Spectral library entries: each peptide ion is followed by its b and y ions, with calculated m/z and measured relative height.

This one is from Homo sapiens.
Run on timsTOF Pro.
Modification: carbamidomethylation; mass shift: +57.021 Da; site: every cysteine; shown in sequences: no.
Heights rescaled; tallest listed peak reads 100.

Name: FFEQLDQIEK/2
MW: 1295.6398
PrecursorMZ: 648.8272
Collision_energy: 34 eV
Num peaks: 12
276.155 66 y2
295.144 47 b2
389.239 44 y3
424.187 53 b3
517.298 59 y4
552.245 53 b4
632.325 93 y5
665.329 85 b5
745.409 100 y6
873.468 58 y7
1002.510 47 y8
1149.579 39 y9

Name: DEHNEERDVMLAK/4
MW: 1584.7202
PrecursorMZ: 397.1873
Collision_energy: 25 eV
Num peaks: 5
331.234 98 y3
382.136 43 b3
462.274 16 y4
513.200 100 b8++
562.734 62 b9++

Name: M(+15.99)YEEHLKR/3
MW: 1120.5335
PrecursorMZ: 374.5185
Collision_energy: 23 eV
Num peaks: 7
303.214 67 y2
311.106 80 b2
416.298 42 y3
487.756 100 y7++
553.357 62 y4
569.191 52 b4
811.442 67 y6

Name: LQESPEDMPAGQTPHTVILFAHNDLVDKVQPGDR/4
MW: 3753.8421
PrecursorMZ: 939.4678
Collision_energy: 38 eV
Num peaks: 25
242.150 36 b2
347.167 75 y3
371.193 100 b3
444.220 32 y4
458.225 82 b4
507.272 96 y9++
555.277 54 b5
671.347 31 y6
684.320 32 b6
746.879 68 y13++
799.347 11 b7
799.442 71 y7
860.386 74 b16++
912.474 81 y16++
914.469 19 y8
930.387 87 b8
969.016 83 y17++
1018.550 66 y18++
1126.621 54 y10
1236.653 26 y22++
1241.648 42 y11
1300.683 22 y23++
1355.691 18 y12
1413.238 68 y26++
1492.750 19 y13

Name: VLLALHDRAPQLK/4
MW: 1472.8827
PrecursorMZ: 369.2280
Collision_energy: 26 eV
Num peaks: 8
482.770 84 y8++
485.308 100 y4
539.312 42 y9++
556.345 40 y5
574.830 64 y10++
712.446 35 y6
827.473 36 y7
964.532 16 y8

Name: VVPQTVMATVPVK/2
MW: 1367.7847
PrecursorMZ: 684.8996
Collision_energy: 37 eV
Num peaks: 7
343.234 9 y3
442.302 100 y4
614.387 70 y6
745.428 63 y7
755.412 37 b7
826.449 50 b8
945.544 54 y9

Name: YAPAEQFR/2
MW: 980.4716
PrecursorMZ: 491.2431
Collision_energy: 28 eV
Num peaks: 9
235.108 33 b2
322.187 39 y2
332.160 86 b3
450.246 33 y3
579.289 45 y4
650.326 100 y5
660.299 19 b6
747.378 28 y6
818.416 21 y7

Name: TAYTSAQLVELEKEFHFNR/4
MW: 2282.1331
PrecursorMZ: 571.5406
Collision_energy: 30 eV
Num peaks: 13
436.230 100 y3
489.251 71 y7++
553.773 41 y8++
573.289 35 y4
674.836 78 y10++
720.358 50 y5
723.331 22 b7
724.370 77 y11++
844.941 54 y13++
849.400 28 y6
880.460 39 y14++
923.976 81 y15++
977.495 12 y7

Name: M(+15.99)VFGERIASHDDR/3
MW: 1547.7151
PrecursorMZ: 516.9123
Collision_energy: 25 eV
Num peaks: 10
368.676 64 b6++
504.253 72 b9++
572.782 57 b10++
651.813 46 y11++
687.809 62 b12++
701.347 51 y12++
736.345 71 b6
849.429 100 b7
920.466 84 b8
969.486 55 y8

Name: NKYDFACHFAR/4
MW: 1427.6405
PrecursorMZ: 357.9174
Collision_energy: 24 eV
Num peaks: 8
345.661 74 y5++
393.224 73 y3
406.208 65 b3
454.713 100 y7++
530.283 64 y4
690.314 44 y5
739.341 75 b6
761.351 60 y6

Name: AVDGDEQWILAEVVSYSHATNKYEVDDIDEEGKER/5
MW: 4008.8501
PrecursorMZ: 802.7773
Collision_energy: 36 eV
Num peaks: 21
286.140 100 b3
458.188 94 b5
587.231 78 b6
618.321 59 y5
652.802 57 y11++
715.289 64 b7
747.363 56 y6
798.855 74 y13++
862.390 56 y7
862.902 71 y14++
901.369 80 b8
919.924 62 y15++
975.474 64 y8
1000.473 56 b18++
1005.966 32 y17++
1014.453 49 b9
1074.496 48 y18++
1090.501 62 y9
1127.537 21 b10
1198.574 14 b11
1199.543 44 y20++

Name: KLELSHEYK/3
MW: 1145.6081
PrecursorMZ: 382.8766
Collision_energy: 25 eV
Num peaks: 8
242.186 100 b2
371.229 56 b3
439.219 89 y3
571.345 72 b5
576.278 42 y4
663.310 42 y5
776.394 32 y6
905.436 53 y7